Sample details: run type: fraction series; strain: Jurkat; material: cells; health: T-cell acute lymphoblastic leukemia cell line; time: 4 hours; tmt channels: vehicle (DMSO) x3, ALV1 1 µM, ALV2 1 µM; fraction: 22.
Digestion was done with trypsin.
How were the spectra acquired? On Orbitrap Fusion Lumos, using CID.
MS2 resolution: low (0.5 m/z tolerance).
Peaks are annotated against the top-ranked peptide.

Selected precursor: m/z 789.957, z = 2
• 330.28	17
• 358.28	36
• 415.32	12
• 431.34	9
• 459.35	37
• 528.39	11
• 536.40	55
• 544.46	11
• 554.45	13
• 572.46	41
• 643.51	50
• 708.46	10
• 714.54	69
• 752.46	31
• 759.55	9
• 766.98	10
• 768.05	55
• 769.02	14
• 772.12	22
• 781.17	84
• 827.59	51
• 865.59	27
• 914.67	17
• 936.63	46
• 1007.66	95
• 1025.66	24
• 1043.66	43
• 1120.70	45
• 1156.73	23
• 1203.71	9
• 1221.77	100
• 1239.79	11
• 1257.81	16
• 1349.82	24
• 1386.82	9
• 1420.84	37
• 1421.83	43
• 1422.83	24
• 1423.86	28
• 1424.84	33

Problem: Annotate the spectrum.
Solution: y11 at 1221.77; y9 at 1007.66; p-H2O++ at 781.17; b5 at 714.54; y4 at 536.40; b6 at 827.59; b4 at 643.51; y8 at 936.63; y10 at 1120.70; b8 at 1043.66; b3 at 572.46; b2 at 459.35; b1 at 358.28; y6 at 752.46; y7 at 865.59; b8-H2O at 1025.66; b9 at 1156.73; b7 at 914.67; a1 at 330.28; b10 at 1257.81; b3-H2O at 554.45; b10-H2O at 1239.79; a3 at 544.46; b11-H2O at 1386.82; a2 at 431.34; y11-H2O at 1203.71

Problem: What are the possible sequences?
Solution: (tmt)-QTIAAISELTFR [99%]

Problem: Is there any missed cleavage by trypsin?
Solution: Missed cleavages: none.

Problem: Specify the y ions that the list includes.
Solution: y4, y6, y7, y8, y9, y10 and y11.

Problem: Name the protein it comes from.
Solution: Centromere protein S (CENPS, Q8N2Z9), residues 45 to 56.